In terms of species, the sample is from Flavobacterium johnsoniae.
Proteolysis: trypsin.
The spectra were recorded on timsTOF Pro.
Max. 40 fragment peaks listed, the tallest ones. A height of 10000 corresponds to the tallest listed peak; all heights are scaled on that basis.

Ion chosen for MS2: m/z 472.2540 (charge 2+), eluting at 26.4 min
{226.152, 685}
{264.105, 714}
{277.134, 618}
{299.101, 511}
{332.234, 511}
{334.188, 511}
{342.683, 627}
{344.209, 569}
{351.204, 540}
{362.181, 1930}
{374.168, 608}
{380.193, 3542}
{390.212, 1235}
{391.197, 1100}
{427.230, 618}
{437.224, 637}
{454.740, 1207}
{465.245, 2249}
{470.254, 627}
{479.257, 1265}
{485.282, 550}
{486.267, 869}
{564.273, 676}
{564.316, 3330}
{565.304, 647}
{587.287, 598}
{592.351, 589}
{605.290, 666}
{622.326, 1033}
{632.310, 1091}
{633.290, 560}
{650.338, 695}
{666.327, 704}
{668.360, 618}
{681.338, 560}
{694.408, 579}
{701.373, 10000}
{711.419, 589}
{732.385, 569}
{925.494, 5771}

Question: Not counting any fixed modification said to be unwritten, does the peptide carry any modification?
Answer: None to report.

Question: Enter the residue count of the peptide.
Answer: 8 amino acid residues.

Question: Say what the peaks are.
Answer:
701.373,y6
380.193,b3
564.316,y5
465.245,y4
362.181,b3-H2O
479.257,b4
390.212,y3-H2O
391.197,y3-NH3
632.310,b6-H2O
342.683,y6-NH3(2+)
633.290,b6-NH3

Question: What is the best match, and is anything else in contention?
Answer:
  ELHVGNFK (0.99)

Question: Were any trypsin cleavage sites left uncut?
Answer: Zero missed sites.